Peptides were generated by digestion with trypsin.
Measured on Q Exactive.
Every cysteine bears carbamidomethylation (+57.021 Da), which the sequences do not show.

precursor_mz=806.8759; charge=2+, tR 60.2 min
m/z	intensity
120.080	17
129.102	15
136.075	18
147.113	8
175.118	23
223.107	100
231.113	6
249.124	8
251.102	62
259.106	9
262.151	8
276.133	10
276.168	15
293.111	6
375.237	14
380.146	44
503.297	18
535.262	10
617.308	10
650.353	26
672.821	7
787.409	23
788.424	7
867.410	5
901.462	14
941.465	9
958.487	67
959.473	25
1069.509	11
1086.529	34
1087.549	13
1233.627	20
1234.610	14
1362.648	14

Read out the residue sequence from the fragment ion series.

The precursor at m/z 806.8759, charge 2+, has a neutral mass of 1611.737 Da.

The y ladder begins at 19.018 (water plus a proton) and is read from the C-terminus:
y1 175.118: +156.100 = R
y2 276.168: +101.050 = T
y3 375.237: +99.069 = V
y4 503.297: +128.060 = Q
y5 650.353: +147.056 = F
y6 787.409: +137.056 = H
y7 901.462: +114.053 = N
y8 958.487: +57.025 = G
y9 1086.529: +128.042 = Q
y11 1362.648: +276.119 = a mass that would fit E + F
Gap between the last y ion and the whole peptide (MH+): 250.10 = a mass that would fit S + Y

Stepping through the b ions from the N-terminus, beginning from a proton (1.007):
b2 251.102: +250.095 = a mass that would fit S + Y
b3 380.146: +129.044 = E

From b 380.146, y 1086.529 and the neutral mass: 147.08 = F

Result: {250.095}EFQGNHFQVTR, incomplete where a mass is shown.

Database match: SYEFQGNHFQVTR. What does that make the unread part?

Gap 250.095 -> SY (250.095)
Calculated mass 1611.743 Da; observed 1611.737 Da.

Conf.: firm, 99%
Fragment annotation: 120.080 imm(F), 136.075 imm(Y), 175.118 y1+, 223.107 a2+, 251.102 b2+, 276.133 internal FQ, 276.168 y2+, 293.111 internal YE, 375.237 y3+, 380.146 b3+, 503.297 y4+, 535.262 y9-NH3++, 617.308 y10++, 650.353 y5+, 672.821 y11-H2O++, 787.409 y6+, 901.462 y7+, 941.465 y8-NH3+, 958.487 y8+, 1069.509 y9-NH3+, 1086.529 y9+, 1233.627 y10+, 1362.648 y11+